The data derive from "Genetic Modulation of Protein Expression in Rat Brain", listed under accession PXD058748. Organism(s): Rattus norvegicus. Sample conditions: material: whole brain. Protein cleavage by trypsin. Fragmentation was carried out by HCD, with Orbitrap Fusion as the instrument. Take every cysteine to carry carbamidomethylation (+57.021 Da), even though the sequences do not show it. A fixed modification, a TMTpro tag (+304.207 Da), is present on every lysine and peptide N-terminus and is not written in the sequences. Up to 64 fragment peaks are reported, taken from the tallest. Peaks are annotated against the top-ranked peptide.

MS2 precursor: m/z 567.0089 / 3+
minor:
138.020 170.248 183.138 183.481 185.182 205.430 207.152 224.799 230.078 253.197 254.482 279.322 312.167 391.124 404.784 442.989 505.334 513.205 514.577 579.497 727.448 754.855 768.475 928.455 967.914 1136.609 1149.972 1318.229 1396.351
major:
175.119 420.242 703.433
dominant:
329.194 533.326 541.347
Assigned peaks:
y1 +R 175.119
y3 +PG 329.194
y5 +VI 541.347
y7 +NL 768.475
b1 +D 420.242
b2 +L 533.326
b4 +IG 703.433
y3-NH3 312.167
a2 505.334
int DN 230.078
Candidate: DLIGIDNLVIPGR
Reliability: secure
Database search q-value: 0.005
Protein: FERM, ARHGEF and pleckstrin domain-containing protein 1 (Farp1, F1LYQ8)
Species: Rattus norvegicus
Observed mass: 1698.005 Da